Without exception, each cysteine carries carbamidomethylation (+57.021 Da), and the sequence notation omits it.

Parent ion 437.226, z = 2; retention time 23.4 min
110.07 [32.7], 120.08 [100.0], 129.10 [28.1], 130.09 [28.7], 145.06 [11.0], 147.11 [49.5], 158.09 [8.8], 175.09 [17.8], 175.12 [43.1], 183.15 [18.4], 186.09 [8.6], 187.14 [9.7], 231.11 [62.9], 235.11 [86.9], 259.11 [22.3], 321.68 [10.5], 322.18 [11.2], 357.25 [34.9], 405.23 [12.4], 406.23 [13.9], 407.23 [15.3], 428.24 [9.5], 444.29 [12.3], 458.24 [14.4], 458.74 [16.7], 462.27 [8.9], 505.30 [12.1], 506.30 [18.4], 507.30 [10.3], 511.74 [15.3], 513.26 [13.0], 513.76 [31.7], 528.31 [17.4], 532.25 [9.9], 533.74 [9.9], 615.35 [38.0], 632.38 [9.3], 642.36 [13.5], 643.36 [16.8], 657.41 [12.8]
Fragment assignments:
  147.11 y1 +K
  357.25 y3 +PI
  528.31 y5 +GN
  615.35 y6 +S
  259.11 b2 +[-18.0106]-EF
  129.10 y1-H2O
  130.09 y1-NH3
  231.11 a2
  120.08 F immonium
Leading candidate: [-18.0106]-EFSGNPIK (prob. 0.65)

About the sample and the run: Species listed for the study: Homo sapiens and Mus musculus. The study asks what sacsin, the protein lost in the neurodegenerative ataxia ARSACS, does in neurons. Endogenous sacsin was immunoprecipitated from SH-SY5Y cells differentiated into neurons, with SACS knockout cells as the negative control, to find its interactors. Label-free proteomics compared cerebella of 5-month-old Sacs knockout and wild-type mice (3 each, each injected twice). Sample conditions: strain: C57BL/6; material: cerebellum; genotype: wild type; extract: whole tissue lysate (8 M urea); method: Orbitrap Exploris 480. Protease used: trypsin. Peptide fragmentation: HCD.